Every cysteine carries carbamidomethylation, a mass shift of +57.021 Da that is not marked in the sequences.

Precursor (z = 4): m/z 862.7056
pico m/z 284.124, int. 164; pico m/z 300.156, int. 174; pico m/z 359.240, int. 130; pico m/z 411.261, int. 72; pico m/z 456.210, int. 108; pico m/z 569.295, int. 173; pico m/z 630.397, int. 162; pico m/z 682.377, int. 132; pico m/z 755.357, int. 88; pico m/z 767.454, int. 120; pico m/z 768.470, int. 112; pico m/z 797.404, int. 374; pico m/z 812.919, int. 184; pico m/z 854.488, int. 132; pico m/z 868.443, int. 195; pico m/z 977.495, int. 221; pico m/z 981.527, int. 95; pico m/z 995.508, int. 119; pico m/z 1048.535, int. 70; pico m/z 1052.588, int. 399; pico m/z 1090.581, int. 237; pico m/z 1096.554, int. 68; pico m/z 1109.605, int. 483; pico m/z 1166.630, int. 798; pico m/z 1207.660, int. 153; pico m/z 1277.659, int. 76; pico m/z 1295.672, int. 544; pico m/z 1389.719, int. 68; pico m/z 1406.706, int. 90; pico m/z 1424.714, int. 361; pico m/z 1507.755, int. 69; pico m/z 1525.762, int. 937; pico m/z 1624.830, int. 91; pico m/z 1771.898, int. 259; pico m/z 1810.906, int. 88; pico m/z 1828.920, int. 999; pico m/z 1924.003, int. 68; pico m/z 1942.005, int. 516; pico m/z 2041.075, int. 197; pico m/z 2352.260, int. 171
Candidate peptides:
1) DLAPADTALLDPTLVLGFVTEEGGPTSHSAILAR [95%]
Elemental formula: C153H247N39O51
Matched intensity: 85%
Taxon: Streptomyces rimosus
Precursor neutral mass: 3446.793 Da
Fragment annotation: 284.124 [int(PAD)]; 300.156 [b(3)+]; 359.240 [y(3)+]; 411.261 [int(PTLV)]; 456.210 [int(PADTA)]; 569.295 [int(PADTAL)]; 630.397 [y(6)+]; 755.357 [b(8)+]; 767.454 [y(7)+]; 812.919 [y(16)++]; 854.488 [y(8)+]; 868.443 [b(9)+]; 981.527 [b(10)+]; 1052.588 [y(10)+]; 1096.554 [b(11)+]; 1109.605 [y(11)+]; 1166.630 [y(12)+]; 1277.659 [y(13)-H2O+]; 1295.672 [y(13)+]; 1389.719 [b(14)-H2O+]; 1406.706 [y(14)-H2O+]; 1424.714 [y(14)+]; 1507.755 [y(15)-H2O+]; 1525.762 [y(15)+]; 1624.830 [y(16)+]; 1771.898 [y(17)+]; 1810.906 [y(18)-H2O+]; 1828.920 [y(18)+]; 1924.003 [y(19)-H2O+]; 1942.005 [y(19)+]; 2041.075 [y(20)+]; 2352.260 [y(23)+]

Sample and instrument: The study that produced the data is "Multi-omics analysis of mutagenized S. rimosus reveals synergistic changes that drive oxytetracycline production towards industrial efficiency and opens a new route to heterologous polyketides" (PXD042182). Origin (species): Streptomyces rimosus subsp. rimosus. Sample conditions: material: cells. Enzyme: trypsin. Instrument | Q Exactive HF. Peaks come from MaxQuant's processed lists, in which most multiply charged fragments are given as 1+.